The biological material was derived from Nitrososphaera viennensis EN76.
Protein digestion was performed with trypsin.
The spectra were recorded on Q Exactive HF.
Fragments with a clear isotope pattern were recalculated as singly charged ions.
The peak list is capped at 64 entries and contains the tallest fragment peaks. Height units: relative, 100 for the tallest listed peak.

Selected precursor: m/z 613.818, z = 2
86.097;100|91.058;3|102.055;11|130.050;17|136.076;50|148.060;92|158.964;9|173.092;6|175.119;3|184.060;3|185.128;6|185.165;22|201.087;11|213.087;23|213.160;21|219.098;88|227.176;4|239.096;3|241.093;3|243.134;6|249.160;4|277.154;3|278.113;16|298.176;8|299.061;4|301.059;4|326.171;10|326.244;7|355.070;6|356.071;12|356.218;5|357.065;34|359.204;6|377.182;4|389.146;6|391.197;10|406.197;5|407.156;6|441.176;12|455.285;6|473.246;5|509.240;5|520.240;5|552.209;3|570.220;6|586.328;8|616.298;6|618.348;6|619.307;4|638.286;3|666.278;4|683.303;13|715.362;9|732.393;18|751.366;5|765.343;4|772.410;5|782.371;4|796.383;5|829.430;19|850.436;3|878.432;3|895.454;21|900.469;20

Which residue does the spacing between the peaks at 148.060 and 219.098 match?
The gap comes to 71.038. The residue that fits is alanine (A), residue mass 71.037.

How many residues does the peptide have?
The peptide is 10 residues long.

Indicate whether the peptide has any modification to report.
No, nothing to report.

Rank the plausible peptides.
VLLEYNYIAE
P(correct): 99%

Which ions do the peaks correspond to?
86.097 = Imm-L/I | 102.055 = Imm-E | 130.050 = y1-H2O | 136.076 = Imm-Y | 148.060 = y1 | 185.128 = int IA | 185.165 = a2 | 201.087 = y2-H2O | 213.160 = b2 | 219.098 = y2 | 227.176 = int LL | 243.134 = int LE | 249.160 = int YI-CO | 277.154 = int YI | 278.113 = int YN | 326.244 = b3 | 356.218 = int LLE | 389.146 = int EYN-H2O | 391.197 = int NYI | 406.197 = int LEY | 407.156 = int EYN | 441.176 = int YNY | 455.285 = b4 | 520.240 = int LEYN | 570.220 = int EYNY | 618.348 = b5 | 715.362 = b6-NH3 | 732.393 = b6 | 878.432 = b7-NH3 | 895.454 = b7

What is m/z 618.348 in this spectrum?
It is b5 at m/z 618.348: the first 5 residues (VLLEY), charge 1+.

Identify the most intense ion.
The signal at m/z 86.097 corresponds to Imm-L/I, namely the immonium ion of leucine or isoleucine.

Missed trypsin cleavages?
No.